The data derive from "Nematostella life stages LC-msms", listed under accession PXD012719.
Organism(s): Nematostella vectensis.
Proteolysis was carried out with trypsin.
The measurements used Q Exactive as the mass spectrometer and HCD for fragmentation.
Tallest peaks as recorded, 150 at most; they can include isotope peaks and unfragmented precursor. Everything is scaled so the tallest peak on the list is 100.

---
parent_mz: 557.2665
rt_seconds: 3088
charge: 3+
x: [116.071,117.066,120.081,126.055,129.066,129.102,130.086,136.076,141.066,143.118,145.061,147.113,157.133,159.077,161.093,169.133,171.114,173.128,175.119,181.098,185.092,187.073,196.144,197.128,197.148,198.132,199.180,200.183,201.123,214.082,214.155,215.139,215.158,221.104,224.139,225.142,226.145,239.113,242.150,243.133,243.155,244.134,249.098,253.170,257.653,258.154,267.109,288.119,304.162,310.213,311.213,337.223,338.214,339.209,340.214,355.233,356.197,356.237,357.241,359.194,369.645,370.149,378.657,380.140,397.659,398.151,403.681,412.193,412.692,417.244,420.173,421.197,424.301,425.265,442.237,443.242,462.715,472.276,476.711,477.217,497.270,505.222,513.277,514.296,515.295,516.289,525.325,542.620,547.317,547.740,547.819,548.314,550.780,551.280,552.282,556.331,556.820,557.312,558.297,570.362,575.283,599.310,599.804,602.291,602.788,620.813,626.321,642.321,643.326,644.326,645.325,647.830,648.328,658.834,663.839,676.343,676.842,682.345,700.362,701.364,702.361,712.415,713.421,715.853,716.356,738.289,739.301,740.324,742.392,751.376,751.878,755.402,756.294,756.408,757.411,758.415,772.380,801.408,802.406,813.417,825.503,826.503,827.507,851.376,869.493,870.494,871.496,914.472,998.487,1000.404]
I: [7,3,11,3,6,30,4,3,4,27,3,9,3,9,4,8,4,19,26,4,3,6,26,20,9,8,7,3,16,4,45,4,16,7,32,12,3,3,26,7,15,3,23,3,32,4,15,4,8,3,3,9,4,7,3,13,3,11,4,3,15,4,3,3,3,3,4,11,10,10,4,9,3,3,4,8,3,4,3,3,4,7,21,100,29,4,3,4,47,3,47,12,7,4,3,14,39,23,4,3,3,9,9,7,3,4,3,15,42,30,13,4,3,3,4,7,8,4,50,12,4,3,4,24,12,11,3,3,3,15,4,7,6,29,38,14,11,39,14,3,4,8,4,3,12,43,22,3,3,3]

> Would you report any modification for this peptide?
No modifications to list.

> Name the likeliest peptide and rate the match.
EHMKDDITGEPLER, probability 99%

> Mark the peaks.
y1 at 175.119, a2 at 239.113, b2-H2O at 249.098, y4 2+ at 257.653, y4 2+ isotope at 258.154, b2 at 267.109, int TGE at 288.119, y2 at 304.162, b6-H2O 2+ at 369.645, b6-H2O 2+ isotope at 370.149, b6 2+ at 378.657, b3-H2O at 380.140, b3 at 398.151, y3 at 417.244, b8-H2O 2+ at 476.711, b8-H2O 2+ isotope at 477.217, y4-NH3 at 497.270, b9-H2O 2+ at 505.222, y4 at 514.296, y4 isotope at 515.295, y5-NH3 at 626.321, y6-H2O at 682.345, y6 at 700.362, y6 isotope at 701.364, y6 2nd isotope at 702.361, b6-H2O at 738.289, b6 at 756.294, y7 at 801.408, y7 isotope at 802.406, b7-H2O at 851.376

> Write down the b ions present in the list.
b2, b3 and b6.